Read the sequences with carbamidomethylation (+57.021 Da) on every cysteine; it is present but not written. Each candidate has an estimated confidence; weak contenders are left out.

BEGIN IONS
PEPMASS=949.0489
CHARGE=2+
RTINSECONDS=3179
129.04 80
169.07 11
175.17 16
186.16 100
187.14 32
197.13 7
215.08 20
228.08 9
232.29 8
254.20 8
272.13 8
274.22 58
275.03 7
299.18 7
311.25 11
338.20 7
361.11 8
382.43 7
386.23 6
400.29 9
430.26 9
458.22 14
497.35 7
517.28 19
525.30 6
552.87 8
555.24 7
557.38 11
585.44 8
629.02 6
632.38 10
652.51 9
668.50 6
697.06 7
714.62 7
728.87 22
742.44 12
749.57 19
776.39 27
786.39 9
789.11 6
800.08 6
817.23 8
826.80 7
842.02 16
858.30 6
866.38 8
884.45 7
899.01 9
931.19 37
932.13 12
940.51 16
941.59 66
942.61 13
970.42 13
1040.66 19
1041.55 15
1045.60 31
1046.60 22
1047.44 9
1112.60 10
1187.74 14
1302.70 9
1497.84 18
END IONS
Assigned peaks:
mz,ion
175.17,y1+
197.13,b2-H2O+
215.08,b2+
254.20,b3-H2O+
272.13,b3+
274.22,y2+
382.43,b4-H2O+
400.29,b4+
497.35,b5+
517.28,y4+
585.44,y10-H2O++
632.38,y5+
749.57,y13++
842.02,y15++
941.59,y8+
942.61,y8+ isotope
1040.66,y9+
1041.55,y9+ isotope
1187.74,y10+
1497.84,y13+
Proposed sequence: TLGKPVNFVPVIDKDVR [0.99]
Mods: none
Chemical formula: C87H145N23O24
Monoisotopic mass: 1896.0833 Da
Precursor error: -0.0 ppm
Matched intensity: 35%
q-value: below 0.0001
Measured neutral mass: 1896.083 Da
Residues the ladder does not order: T1-L2, V6-N7, P10-I12, K14-D15

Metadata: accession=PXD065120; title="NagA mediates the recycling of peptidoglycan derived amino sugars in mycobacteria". Taxonomy: Mycolicibacterium smegmatis. Recorded for this sample: material: whole cells; medium: Middlebrook 7H9; time: mid-exponential phase (OD600 0.8); genotype: nagA deletion mutant. Protein digestion was performed with trypsin. MS instrument: Orbitrap Fusion. Fragment masses are of low resolution, good to about 0.5 m/z.